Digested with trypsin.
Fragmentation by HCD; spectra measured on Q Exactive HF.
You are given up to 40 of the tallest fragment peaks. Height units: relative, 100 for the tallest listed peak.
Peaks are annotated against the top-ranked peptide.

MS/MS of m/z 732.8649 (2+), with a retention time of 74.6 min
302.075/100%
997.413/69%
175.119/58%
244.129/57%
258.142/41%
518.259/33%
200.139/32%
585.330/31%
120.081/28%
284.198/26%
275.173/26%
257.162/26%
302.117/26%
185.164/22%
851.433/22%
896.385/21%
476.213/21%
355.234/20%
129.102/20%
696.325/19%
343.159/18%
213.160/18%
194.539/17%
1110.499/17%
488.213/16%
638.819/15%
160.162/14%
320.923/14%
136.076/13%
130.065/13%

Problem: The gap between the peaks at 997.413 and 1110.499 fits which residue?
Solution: The spacing of 113.086 matches leucine or isoleucine (L/I), whose residue mass is 113.084.

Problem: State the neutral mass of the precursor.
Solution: Neutral mass: 1463.715 Da; formula: (m/z − 1.00728) × 2.

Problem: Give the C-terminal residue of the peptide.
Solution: Arginine, written R.

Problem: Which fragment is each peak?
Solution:
- y1, 175.119
- y4, 476.213
- y8, 896.385
- y9, 997.413
- y10, 1110.499
- b2, 213.160
- b3, 284.198
- b4, 355.234
- a2, 185.164
- immonium F, 120.081

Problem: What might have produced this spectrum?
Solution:
1. LVAAITGEFSGDER	0.90

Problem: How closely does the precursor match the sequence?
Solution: Referenced to the computed m/z of 732.8701, the error is -7.1 ppm.

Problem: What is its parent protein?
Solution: HD domain-containing protein (BSQ49_02470, A0A3Q8CCE5, Liquorilactobacillus hordei), residues 387 to 400.

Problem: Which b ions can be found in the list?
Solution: b2, b3 and b4.

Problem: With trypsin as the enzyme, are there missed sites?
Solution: Missed sites: 0.